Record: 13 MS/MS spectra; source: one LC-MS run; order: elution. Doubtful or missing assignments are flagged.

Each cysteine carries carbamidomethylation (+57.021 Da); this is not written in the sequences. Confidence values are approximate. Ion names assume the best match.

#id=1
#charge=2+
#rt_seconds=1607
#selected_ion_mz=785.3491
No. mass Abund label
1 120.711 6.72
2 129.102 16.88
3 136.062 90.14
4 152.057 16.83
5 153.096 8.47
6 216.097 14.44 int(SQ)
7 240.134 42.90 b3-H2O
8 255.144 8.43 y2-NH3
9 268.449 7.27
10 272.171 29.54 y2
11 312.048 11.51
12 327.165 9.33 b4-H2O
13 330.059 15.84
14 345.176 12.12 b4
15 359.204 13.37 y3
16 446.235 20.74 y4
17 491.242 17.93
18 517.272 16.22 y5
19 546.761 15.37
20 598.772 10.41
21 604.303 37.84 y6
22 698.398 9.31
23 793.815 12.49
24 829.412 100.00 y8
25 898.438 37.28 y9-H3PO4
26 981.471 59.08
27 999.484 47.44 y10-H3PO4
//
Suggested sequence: ASVSQTS(ph)PQSASSPR - 99%
PTMs: phosphorylation on S7
Theoretical neutral mass: 1568.6832 Da
Share of listed intensity explained: 57%
Backbone bonds with an ion: 7 of 14
Organism: Homo sapiens

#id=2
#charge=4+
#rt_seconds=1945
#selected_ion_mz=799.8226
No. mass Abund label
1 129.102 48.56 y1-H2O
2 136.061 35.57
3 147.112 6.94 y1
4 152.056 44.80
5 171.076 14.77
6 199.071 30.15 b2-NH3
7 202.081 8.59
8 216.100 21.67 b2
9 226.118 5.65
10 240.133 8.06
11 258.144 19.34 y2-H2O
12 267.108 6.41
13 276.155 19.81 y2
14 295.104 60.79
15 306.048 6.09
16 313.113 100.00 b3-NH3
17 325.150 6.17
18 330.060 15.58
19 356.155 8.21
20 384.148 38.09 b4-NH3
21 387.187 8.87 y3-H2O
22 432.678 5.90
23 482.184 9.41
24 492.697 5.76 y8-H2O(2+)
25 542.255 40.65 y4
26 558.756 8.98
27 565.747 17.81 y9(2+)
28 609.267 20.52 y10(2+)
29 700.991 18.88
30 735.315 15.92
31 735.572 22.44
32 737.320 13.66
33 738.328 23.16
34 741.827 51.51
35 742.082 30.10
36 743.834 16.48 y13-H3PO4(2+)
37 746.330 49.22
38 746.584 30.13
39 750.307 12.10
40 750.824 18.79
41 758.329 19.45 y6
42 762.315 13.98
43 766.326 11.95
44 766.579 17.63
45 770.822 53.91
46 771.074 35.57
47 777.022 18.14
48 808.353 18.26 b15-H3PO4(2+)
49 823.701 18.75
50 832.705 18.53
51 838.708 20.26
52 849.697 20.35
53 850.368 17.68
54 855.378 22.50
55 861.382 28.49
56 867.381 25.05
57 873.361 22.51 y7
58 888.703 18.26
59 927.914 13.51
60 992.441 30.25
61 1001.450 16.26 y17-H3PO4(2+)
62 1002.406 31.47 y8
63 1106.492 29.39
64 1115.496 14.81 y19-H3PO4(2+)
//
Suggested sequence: QSNAS(ph)SDVEVEEKETS(ph)VSKEDTDHEEK - 25%; QSNASS(ph)DVEVEEKETS(ph)VSKEDTDHEEK - 25%; QSNAS(ph)SDVEVEEKET(ph)SVSKEDTDHEEK - 20%; QSNASS(ph)DVEVEEKET(ph)SVSKEDTDHEEK - 20%
Localization is not certain.
Organism: Homo sapiens

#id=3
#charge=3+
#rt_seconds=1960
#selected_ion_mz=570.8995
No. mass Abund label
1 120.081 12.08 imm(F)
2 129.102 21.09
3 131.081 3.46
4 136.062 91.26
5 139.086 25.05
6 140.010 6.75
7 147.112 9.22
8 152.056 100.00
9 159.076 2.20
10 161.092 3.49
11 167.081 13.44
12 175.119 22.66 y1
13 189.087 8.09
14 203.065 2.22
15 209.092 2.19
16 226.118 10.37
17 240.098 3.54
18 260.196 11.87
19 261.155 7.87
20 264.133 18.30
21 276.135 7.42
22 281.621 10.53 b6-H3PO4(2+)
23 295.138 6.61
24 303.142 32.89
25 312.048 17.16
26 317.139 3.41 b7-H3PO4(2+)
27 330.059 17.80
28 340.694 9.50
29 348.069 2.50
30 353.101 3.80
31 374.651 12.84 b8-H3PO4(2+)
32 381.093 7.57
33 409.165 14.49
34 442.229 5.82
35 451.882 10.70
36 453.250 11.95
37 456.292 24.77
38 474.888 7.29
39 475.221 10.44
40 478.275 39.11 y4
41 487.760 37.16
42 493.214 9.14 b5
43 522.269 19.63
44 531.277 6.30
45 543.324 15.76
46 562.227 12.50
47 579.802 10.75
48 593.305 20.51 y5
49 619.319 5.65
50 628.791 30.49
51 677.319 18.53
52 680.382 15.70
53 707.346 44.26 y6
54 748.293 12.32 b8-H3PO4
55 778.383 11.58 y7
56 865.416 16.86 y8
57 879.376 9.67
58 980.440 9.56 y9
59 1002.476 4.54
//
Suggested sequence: HSGPNS(ph)ADSANDGFVR - 85%; HS(ph)GPNSADSANDGFVR - 10%
Localization is not certain.
PTMs: phosphorylation on S6
Theoretical neutral mass: 1709.6795 Da
Share of listed intensity explained: 24%
Backbone bonds with an ion: 8 of 15
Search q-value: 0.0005
Organism: Homo sapiens

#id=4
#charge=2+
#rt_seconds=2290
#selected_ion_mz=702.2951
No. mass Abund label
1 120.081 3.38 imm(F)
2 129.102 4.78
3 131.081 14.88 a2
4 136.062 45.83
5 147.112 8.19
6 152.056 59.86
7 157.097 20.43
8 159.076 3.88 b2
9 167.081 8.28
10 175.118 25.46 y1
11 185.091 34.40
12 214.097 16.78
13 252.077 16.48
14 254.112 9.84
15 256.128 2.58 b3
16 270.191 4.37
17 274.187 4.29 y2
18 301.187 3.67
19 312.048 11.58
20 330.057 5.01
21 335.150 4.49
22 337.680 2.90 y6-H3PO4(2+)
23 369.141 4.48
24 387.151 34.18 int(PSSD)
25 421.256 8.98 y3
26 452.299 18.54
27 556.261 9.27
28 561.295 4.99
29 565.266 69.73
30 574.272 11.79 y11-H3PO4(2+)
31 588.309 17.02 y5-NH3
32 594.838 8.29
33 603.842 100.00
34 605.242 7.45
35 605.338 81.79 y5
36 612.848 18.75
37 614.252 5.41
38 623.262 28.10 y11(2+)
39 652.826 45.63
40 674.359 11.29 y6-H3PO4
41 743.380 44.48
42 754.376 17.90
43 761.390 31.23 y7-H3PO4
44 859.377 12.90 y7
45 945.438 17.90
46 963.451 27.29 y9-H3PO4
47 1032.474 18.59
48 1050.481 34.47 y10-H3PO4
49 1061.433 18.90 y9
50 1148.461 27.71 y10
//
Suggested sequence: SAPSSDSS(ph)PSFVR - 95%
PTMs: phosphorylation on S8
Theoretical neutral mass: 1402.5766 Da
Share of listed intensity explained: 38%
Backbone bonds with an ion: 8 of 12
Organism: Homo sapiens

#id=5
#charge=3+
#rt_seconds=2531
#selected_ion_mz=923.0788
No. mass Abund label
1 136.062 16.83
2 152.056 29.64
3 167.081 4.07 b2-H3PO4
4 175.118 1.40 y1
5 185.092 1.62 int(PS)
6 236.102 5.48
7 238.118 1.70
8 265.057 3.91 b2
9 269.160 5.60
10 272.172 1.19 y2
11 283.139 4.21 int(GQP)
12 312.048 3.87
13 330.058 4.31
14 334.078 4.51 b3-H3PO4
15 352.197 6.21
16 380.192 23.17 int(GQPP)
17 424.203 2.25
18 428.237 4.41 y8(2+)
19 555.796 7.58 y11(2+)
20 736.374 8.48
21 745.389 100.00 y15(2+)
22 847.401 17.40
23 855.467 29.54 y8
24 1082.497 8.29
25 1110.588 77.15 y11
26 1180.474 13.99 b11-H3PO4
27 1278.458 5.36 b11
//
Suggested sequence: S(ph)PS(ph)PPTQHTGQPPGQPSAPSQLSAPR - 85%
PTMs: phosphorylation on S1 and phosphorylation on S3
Theoretical neutral mass: 2766.2164 Da
Share of listed intensity explained: 72%
Backbone bonds with an ion: 6 of 25
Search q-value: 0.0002
Organism: Homo sapiens

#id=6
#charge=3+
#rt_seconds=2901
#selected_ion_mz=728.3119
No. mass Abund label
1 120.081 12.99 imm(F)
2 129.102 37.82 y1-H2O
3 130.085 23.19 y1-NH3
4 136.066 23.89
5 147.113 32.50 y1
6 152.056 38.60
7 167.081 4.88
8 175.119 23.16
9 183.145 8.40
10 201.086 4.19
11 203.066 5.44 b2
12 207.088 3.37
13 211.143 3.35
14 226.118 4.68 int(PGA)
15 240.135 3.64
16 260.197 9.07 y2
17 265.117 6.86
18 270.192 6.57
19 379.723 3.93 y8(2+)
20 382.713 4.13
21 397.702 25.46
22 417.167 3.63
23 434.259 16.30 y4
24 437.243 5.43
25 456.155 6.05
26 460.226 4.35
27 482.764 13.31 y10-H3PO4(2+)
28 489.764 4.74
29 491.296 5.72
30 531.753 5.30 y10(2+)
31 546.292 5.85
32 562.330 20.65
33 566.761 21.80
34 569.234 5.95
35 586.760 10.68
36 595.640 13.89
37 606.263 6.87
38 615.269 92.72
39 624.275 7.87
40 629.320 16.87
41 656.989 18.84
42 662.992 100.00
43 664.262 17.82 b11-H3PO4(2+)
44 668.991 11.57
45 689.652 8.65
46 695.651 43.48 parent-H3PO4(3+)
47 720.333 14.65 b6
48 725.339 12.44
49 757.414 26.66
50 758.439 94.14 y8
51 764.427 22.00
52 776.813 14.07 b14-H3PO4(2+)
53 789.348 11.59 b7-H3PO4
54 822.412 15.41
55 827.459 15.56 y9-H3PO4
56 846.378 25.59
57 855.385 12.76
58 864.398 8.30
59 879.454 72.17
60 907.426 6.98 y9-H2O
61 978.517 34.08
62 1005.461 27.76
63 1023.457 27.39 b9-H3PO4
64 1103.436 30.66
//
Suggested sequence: SDVFRDS(ph)FSHS(ph)PGAVSSLK - 80%; SDVFRDSFS(ph)HS(ph)PGAVSSLK - 15%
Localization is not certain.
Organism: Homo sapiens

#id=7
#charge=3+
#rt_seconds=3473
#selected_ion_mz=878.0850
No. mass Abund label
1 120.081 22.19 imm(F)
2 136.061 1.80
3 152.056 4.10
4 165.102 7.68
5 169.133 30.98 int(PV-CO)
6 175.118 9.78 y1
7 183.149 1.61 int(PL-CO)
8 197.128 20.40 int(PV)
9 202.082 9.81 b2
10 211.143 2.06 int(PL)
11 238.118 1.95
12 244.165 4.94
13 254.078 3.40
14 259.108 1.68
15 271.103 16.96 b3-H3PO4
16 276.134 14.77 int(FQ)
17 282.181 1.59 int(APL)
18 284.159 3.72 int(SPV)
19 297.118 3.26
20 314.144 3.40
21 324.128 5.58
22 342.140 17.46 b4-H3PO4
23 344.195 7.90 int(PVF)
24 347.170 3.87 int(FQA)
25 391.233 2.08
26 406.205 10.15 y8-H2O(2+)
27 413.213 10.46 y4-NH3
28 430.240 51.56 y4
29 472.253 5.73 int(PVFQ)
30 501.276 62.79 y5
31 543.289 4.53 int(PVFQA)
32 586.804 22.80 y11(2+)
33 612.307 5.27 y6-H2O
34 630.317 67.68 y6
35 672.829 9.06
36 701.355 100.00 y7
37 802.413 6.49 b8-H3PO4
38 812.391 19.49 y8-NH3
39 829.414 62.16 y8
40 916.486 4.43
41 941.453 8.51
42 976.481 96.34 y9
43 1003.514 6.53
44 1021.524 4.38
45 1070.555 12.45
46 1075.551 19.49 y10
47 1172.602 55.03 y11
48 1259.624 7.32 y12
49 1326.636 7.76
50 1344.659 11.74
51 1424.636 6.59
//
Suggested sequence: SNS(ph)APLIHGLSDTSPVFQAEAPSAR - 80%; SNSAPLIHGLS(ph)DTSPVFQAEAPSAR - 10%
Localization is not certain.
Organism: Homo sapiens

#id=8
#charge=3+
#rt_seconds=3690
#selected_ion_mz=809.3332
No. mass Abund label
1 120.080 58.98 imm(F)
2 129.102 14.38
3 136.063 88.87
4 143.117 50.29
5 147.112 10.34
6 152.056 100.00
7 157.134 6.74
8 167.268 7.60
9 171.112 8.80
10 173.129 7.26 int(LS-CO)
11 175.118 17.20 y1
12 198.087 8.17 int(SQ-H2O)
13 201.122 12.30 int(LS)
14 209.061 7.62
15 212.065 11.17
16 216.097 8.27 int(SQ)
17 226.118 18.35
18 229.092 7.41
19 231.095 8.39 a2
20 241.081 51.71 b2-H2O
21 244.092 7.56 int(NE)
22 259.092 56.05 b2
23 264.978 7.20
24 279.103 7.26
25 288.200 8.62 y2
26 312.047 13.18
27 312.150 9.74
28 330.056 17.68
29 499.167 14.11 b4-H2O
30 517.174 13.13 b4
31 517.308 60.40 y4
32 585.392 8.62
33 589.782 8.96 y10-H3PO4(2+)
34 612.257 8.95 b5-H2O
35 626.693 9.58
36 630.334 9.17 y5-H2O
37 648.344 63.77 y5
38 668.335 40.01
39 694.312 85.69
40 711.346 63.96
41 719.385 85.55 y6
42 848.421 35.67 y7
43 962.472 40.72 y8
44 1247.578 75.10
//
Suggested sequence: EEEELSSQMSS(ph)FNEAMTQIR - 40%; EEEELSSQMS(ph)SFNEAMTQIR - 40%; EEEELSS(ph)QMSSFNEAMTQIR - 10%; EEEELS(ph)SQMSSFNEAMTQIR - 10%
Localization is not certain.
Organism: Homo sapiens

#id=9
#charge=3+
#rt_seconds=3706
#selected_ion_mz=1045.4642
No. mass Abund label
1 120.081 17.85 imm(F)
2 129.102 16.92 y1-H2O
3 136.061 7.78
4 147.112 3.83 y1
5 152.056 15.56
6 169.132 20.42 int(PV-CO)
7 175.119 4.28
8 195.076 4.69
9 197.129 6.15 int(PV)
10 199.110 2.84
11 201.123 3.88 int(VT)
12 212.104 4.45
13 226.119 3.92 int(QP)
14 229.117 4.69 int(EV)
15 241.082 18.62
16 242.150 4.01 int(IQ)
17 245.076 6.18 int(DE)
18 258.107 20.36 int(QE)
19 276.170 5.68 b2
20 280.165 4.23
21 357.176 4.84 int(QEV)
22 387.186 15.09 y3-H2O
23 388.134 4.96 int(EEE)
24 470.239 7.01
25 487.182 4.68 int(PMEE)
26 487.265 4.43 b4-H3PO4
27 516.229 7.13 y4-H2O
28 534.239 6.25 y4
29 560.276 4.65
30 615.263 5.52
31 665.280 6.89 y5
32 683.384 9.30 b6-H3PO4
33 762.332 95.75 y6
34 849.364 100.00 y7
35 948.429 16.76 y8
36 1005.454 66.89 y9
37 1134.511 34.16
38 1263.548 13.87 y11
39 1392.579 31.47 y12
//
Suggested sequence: FKT(ph)QPVTFDEIQEVEEEGVSPMEEEK - 80%; FKTQPVT(ph)FDEIQEVEEEGVSPMEEEK - 15%
Localization is not certain.
Organism: Homo sapiens

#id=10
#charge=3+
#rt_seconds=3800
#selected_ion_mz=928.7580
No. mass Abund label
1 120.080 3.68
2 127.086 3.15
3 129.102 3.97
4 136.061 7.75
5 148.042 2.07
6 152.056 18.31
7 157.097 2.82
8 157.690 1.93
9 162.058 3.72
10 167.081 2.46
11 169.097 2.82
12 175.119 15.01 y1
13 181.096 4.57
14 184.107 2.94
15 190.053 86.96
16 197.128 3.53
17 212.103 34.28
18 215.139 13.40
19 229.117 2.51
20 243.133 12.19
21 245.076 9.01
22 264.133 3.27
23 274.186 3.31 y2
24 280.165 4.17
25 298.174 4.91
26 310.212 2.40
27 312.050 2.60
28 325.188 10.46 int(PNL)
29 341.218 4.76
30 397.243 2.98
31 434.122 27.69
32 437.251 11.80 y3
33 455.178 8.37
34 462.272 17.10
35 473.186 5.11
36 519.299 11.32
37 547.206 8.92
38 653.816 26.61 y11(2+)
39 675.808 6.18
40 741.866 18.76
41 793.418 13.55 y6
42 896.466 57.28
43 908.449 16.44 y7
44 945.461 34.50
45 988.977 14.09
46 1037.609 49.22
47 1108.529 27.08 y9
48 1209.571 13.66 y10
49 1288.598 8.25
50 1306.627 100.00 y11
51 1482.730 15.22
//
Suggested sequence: YPS(ph)PPMGSVSAPNLPTAEDNLEYVR - 40%; YPSPPMGSVS(ph)APNLPTAEDNLEYVR - 35%; YPSPPMGS(ph)VSAPNLPTAEDNLEYVR - 10%
Localization is not certain.
Organism: Homo sapiens

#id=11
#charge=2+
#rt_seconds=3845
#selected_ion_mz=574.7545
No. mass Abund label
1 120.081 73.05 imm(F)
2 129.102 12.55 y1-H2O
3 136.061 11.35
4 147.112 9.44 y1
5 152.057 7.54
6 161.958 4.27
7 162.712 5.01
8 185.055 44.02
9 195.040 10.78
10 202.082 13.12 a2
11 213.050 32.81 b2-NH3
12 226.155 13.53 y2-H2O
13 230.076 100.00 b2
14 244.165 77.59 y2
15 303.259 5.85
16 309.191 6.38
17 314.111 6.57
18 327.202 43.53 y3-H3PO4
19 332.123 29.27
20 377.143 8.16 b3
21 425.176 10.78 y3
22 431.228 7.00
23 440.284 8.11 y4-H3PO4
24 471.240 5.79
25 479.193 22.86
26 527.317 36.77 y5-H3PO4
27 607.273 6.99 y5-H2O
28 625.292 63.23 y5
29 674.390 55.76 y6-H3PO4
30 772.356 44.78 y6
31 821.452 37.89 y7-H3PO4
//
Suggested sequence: DNFFSLT(ph)PK - 99%
PTMs: phosphorylation on T7
Theoretical neutral mass: 1147.4951 Da
Share of listed intensity explained: 80%
Backbone bonds with an ion: 6 of 8
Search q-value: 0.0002
Organism: Homo sapiens

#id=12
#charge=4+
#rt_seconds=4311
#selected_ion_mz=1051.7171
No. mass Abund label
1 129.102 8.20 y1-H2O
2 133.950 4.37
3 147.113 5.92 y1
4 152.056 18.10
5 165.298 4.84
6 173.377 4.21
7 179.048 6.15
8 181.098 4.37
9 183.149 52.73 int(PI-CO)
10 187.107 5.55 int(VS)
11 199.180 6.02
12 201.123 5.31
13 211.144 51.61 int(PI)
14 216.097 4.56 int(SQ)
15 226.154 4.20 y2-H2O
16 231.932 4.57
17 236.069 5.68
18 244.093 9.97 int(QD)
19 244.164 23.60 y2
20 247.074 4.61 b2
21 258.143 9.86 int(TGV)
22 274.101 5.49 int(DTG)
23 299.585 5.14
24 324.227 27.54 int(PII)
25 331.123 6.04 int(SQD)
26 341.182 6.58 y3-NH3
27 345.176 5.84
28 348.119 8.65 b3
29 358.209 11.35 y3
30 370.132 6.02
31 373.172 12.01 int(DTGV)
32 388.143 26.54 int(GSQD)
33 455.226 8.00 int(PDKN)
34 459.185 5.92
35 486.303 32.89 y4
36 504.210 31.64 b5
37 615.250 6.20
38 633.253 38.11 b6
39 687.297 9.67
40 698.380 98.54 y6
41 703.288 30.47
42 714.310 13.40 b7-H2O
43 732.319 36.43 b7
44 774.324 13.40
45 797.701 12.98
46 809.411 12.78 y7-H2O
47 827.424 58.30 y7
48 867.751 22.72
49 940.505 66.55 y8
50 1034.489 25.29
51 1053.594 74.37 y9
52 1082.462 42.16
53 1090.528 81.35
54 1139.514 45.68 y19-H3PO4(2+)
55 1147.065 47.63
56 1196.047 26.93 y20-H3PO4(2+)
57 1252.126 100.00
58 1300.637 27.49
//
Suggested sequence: MDTGVEVSDIGSQDAPIILS(ph)DS(ph)EEEEMIILEPDKNPK - 90%
PTMs: phosphorylation on S20 and phosphorylation on S22
Theoretical neutral mass: 4202.8453 Da
Share of listed intensity explained: 62%
Backbone bonds with an ion: 13 of 36
Organism: Homo sapiens

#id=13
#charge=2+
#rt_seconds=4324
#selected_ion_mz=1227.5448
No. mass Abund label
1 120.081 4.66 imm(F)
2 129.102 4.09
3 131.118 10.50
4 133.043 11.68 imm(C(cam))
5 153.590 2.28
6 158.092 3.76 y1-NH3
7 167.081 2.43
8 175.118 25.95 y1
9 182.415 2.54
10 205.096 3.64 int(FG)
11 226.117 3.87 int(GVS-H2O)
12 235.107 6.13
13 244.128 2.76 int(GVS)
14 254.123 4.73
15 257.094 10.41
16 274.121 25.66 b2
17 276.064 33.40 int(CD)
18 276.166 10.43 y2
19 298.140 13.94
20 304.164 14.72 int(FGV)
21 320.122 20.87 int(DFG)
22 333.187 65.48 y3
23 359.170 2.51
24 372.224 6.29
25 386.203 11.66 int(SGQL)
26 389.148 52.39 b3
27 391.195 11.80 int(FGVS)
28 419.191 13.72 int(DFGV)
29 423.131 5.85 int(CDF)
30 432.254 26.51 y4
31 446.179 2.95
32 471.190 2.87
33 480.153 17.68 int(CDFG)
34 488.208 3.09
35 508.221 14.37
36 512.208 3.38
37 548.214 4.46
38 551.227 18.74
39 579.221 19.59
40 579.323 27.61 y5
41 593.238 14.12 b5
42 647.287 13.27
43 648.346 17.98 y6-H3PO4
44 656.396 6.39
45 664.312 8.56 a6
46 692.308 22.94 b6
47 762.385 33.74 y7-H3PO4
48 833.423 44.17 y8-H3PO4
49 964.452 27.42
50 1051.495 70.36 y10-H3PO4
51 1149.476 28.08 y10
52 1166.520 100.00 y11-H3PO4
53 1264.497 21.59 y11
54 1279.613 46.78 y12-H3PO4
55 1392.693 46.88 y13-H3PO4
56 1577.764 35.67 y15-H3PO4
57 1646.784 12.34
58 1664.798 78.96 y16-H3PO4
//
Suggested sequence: LCDFGVSGQLIDSMANS(ph)FVGTR - 99%
PTMs: phosphorylation on S17
Theoretical neutral mass: 2453.0756 Da
Share of listed intensity explained: 83%
Backbone bonds with an ion: 11 of 21

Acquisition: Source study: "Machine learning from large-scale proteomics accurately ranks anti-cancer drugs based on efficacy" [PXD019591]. Taxon: Homo sapiens. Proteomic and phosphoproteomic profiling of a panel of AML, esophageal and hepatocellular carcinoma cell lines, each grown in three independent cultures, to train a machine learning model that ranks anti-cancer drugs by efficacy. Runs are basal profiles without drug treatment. Sample conditions: material: cancer cell line. Digest: trypsin. Source instrument: Q Exactive Plus.